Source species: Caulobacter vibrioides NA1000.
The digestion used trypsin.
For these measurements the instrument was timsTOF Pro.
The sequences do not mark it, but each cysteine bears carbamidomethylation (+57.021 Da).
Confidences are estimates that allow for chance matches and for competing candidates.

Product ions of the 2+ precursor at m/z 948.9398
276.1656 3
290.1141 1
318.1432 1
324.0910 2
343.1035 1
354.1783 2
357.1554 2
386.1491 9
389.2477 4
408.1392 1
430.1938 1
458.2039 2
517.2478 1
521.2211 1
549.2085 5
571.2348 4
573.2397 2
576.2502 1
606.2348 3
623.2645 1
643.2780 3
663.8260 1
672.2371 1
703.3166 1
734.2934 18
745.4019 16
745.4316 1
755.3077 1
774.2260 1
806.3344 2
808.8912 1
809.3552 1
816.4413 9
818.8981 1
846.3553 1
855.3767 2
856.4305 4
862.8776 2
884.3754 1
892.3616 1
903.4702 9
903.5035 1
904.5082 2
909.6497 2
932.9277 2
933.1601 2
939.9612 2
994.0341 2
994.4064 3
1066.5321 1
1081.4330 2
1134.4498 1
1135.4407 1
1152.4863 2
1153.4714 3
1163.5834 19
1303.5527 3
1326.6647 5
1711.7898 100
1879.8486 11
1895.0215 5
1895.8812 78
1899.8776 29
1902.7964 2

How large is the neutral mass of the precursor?
That works out to 1895.865 Da: (m/z − 1.00728) × 2.

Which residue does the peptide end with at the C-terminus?
Arginine, symbol R.

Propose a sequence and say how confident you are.
1. GQPAGCYPYSAPMQITR, probability 99%

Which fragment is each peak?
276.1656 -> y2; 354.1783 -> b4; 357.1554 -> PMQ internal; 386.1491 -> PAGC internal; 389.2477 -> y3; 549.2085 -> PAGCY internal; 571.2348 -> b6; 663.8260 -> y11^2; 734.2934 -> b7; 745.4019 -> y6; 816.4413 -> y7; 903.4702 -> y8; 994.4064 -> b9; 1066.5321 -> y9; 1081.4330 -> b10; 1134.4498 -> b11-H2O; 1135.4407 -> b11-NH3; 1152.4863 -> b11; 1163.5834 -> y10; 1326.6647 -> y11; 1711.7898 -> y15